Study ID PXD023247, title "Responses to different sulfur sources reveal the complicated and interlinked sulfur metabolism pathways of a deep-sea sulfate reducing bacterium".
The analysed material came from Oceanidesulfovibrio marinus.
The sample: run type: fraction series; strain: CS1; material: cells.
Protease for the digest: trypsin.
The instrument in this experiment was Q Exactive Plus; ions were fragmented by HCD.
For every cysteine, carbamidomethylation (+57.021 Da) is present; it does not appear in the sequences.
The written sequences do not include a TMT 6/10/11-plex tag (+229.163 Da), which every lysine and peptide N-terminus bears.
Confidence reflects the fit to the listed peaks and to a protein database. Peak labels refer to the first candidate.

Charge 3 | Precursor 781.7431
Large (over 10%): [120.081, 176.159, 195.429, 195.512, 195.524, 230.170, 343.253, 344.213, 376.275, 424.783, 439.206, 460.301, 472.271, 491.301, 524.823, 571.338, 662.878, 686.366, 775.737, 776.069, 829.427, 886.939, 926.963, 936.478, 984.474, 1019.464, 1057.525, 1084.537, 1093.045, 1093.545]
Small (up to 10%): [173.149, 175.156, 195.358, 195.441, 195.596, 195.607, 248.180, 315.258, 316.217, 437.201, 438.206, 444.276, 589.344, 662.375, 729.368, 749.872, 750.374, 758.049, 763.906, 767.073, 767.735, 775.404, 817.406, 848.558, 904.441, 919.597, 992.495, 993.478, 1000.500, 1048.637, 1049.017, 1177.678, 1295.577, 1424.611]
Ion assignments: y1 +K 376.275; y2 +D 491.301; y3 +K 848.558; y3++ 424.783; y4 +A 919.597; y4++ 460.301; y5 +E 1048.637; y5++ 524.823; y6 +E 1177.678; y6++ 589.344; y7++ +F 662.878; y9++ +SD 763.906; y10++ +M 829.427; y11++ +D 886.939; y12++ +V 936.478; y13++ +Q 1000.500; b1 +N 344.213; b2 +Q 472.271; b3 +V 571.338; b4 +D 686.366; b5 +M 817.406; b6 +S 904.441; b7 +D 1019.464; b9 +FE 1295.577; b10 +E 1424.611; b12++ +AK 926.963; b13++ +D 984.474; a1 316.217; a2 444.276; precursor-H2O+++ 775.737; precursor-NH3+++ 776.069; imm(F) 120.081; whole tag 230.170
Putative IDs:
1. NQVDMSDFEEAKDK (confident)
Modifications: only the fixed ones
Monoisotopic mass: 2342.2033 Da
Share of listed intensity explained: 69%
Bond coverage: 13 of 13
Species: Oceanidesulfovibrio marinus